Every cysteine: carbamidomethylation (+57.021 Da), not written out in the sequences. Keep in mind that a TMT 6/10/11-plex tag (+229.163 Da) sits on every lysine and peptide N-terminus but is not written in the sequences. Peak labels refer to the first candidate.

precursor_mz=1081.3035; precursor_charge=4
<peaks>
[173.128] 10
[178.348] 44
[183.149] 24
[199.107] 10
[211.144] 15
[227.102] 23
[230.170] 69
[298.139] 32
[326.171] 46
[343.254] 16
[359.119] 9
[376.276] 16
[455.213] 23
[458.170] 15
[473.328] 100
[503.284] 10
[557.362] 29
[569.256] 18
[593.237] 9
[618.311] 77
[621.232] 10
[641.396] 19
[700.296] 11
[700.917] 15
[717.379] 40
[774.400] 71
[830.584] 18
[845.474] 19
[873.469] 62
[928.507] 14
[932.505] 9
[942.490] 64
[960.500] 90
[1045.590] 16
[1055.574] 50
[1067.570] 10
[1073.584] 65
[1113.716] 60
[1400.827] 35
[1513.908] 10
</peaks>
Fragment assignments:
183.149 → int(LP-CO)
199.107 → int(PE-CO)
211.144 → int(LP)
227.102 → int(PE)
230.170 → intact tag
298.139 → int(PEA)
326.171 → int(PLD)
343.254 → b(1)
359.119 → int(DEN)
376.276 → y(1)
455.213 → int(PLDE)
458.170 → int(PEAC)
473.328 → y(2)
503.284 → b(2)
557.362 → y(5)++
569.256 → int(PLDEN)
618.311 → b(3)
621.232 → int(PEACY)
641.396 → int(PWK)
700.296 → int(PLDENM)
700.917 → y(8)++
717.379 → b(4)
774.400 → b(5)
830.584 → y(3)
845.474 → a(6)
873.469 → b(6)
932.505 → a(7)
942.490 → b(7)-H2O
960.500 → b(7)
1045.590 → a(8)
1055.574 → b(8)-H2O
1067.570 → y(14)++
1073.584 → b(8)
1113.716 → y(5)
1400.827 → y(8)
1513.908 → y(9)
Candidate: ICDVGVSLPLDENMTVTDPEACYIGTEPWKPK, 0.90
PTMs: only the fixed ones
Chemical formula: C183[13C]12H308N41[15N]3O59S3
Calculated mass: 4321.1929 Da
Error: -1.9 ppm
Matched intensity: 94%
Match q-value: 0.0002
Observed mass: 4321.185 Da

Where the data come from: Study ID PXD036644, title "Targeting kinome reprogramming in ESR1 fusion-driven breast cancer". The study's record names Homo sapiens and Mus musculus. Recorded for this sample: material: patient-derived xenograft tumor; clinical group: ER-positive breast cancer; fraction: 04. Enzyme: trypsin. Spectra from LTQ Orbitrap, fragmentation method HCD.